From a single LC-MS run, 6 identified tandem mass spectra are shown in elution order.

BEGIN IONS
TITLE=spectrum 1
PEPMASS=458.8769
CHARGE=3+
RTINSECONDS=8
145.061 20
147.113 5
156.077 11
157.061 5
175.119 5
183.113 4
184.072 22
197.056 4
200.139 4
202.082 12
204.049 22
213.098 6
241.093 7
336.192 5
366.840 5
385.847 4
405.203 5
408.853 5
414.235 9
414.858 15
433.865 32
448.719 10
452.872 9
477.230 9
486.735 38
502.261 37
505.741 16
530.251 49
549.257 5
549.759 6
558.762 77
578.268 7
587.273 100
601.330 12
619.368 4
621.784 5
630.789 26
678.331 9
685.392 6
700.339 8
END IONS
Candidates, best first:
- GGSGGSGGYGGRSRY (prob. 0.90)
Peak labels:
GS internal 145.061
b3-H2O 184.072
b3 202.082
b4-H2O 241.093
p-H2O(3+) 452.872
y9(2+) 486.735
y10(2+) 530.251
y11-H2O(2+) 549.759
y11(2+) 558.762
y12-H2O(2+) 578.268
y12(2+) 587.273
y13-H2O(2+) 621.784
y13(2+) 630.789
y6-NH3 678.331

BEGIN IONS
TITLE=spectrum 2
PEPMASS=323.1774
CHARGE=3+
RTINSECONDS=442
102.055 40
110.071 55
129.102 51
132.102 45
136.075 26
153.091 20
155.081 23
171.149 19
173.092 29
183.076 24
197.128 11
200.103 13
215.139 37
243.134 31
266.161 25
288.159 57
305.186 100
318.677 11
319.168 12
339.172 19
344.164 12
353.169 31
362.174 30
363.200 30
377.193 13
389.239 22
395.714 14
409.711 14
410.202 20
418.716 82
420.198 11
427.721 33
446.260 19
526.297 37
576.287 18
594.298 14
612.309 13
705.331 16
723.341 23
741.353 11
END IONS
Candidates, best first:
- LEAQHKEL (prob. 0.98)
Peak labels:
imm E 102.055
imm H 110.071
y1 132.102
a2 215.139
b2 243.134
y5-H2O(2+) 318.677
y5-NH3(2+) 319.168
y6(2+) 363.200
y3 389.239
b7-H2O(2+) 409.711
b7-NH3(2+) 410.202
b7(2+) 418.716
y7(2+) 427.721
y4 526.297

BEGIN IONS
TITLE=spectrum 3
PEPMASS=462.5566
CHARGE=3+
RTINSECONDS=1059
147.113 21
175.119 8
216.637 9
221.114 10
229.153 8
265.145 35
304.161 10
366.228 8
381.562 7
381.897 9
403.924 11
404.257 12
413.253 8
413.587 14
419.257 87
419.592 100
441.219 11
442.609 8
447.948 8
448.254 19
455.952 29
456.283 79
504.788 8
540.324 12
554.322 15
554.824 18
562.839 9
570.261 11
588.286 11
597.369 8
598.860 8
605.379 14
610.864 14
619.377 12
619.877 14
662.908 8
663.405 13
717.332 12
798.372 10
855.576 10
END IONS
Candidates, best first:
- DNRPSVEFHER (prob. 0.90)
Peak labels:
y1 175.119
y3(2+) 221.114
y2 304.161
y3 441.219
b5 570.261
y4 588.286
y5 717.332
b7 798.372

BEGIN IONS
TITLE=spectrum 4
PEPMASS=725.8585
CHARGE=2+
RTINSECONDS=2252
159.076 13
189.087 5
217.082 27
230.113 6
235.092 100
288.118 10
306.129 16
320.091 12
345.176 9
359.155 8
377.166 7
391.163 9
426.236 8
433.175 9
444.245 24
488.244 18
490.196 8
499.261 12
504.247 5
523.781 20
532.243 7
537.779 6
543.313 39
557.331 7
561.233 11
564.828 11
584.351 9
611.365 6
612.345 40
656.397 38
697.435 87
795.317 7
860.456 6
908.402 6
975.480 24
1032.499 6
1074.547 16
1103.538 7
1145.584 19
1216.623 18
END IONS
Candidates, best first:
- TDKVVIGM[Oxidation]DVAASE (prob. 0.99)
Peak labels:
AS internal 159.076
a2 189.087
b2 217.082
AAS internal 230.113
y2 235.092
y3-H2O 288.118
y3 306.129
GM[Oxidation]D internal 320.091
b3 345.176
y4-H2O 359.155
y4 377.166
b4-H2O 426.236
IGM[Oxidation]D internal 433.175
b4 444.245
b9(2+) 488.244
b10(2+) 537.779
b5 543.313
b6 656.397
y8 795.317
b8 860.456
y9 908.402
b9 975.480
b10 1074.547
b11 1145.584
b12 1216.623

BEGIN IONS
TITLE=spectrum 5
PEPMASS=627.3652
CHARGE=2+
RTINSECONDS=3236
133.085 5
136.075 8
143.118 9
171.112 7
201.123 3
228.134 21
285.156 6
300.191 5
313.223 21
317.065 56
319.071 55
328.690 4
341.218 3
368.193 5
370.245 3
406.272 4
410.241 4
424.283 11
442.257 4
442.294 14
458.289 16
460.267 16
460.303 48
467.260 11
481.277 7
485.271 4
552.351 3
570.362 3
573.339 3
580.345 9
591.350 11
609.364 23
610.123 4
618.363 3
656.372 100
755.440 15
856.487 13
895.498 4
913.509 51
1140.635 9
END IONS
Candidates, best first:
- IGGIGTVPVGRVE (prob. 0.99)
Peak labels:
a2 143.118
b2 171.112
TV internal 201.123
b3 228.134
GGIG internal 285.156
a4 313.223
y6(2+) 328.690
b4 341.218
b6-H2O 481.277
b7-H2O 580.345
p-H2O(2+) 618.363
y6 656.372
y7 755.440
y8 856.487
y9-H2O 895.498
y9 913.509
y12 1140.635

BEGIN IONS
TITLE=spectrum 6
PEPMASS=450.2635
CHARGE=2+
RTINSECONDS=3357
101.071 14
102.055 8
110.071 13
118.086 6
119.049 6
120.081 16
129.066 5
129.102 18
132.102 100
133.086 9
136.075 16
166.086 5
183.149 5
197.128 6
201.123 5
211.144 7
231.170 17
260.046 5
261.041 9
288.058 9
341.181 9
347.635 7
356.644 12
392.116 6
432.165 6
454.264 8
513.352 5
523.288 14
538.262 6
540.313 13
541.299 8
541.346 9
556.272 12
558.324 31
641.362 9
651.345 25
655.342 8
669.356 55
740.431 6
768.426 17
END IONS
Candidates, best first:
- LPVGSSQVL (prob. 0.85)
- something unlisted (prob. 0.15)
Peak labels:
imm Q 101.071
y1 132.102
a2 183.149
PV internal 197.128
b2 211.144
y2 231.170
PVGS internal 341.181
b5 454.264
b6-H2O 523.288
b6 541.299
PVGSSQ internal 556.272
a7 641.362
b7-H2O 651.345
b7 669.356
a8 740.431
b8 768.426

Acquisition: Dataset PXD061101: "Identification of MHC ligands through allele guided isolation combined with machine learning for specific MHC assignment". The sample under study is from Homo sapiens. Sample details: strain: LP-1; material: cell line MHC class I immunopeptides; extract: 20% acetonitrile C18 elution. Take into account that no protease digestion was applied to these peptides. Data were collected with HCD fragmentation on Q Exactive.